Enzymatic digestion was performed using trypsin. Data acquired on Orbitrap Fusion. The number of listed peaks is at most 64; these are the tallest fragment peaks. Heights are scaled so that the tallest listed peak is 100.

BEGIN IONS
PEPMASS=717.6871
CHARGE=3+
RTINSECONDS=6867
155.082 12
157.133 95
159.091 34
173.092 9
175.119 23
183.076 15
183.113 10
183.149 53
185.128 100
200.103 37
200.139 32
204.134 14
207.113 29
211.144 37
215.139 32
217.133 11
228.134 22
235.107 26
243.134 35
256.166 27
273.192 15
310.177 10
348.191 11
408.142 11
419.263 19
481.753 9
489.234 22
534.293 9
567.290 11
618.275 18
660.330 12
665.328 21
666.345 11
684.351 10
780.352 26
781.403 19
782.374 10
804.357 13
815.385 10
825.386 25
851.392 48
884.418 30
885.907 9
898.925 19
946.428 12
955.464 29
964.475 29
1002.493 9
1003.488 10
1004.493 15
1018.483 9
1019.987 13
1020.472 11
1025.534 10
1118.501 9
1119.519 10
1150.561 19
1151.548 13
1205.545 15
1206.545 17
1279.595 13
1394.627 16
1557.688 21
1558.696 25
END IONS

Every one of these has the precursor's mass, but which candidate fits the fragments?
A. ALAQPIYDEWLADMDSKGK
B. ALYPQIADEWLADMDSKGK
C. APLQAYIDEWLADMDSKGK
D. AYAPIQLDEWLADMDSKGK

Candidate A, ALAQPIYDEWLADMDSKGK. The counts of b and y ions that match are 14 for A, 12 for B, 10 for C and 11 for D.

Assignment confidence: 0.99
Assigned peaks:
m/z 157.133: a2+
m/z 159.091: imm W
m/z 185.128: b2+
m/z 204.134: y2+
m/z 256.166: b3+
m/z 408.142: internal-YDE
m/z 419.263: y4+
m/z 489.234: internal-PIYD
m/z 534.293: y5+
m/z 618.275: internal-PIYDE
m/z 665.328: y6+
m/z 780.352: y7+
m/z 804.357: internal-PIYDEW
m/z 851.392: y8+
m/z 884.418: y15++
m/z 964.475: y9+
m/z 1150.561: y10+
m/z 1279.595: y11+
m/z 1394.627: y12+
m/z 1557.688: y13+
m/z 1558.696: y13+ iso1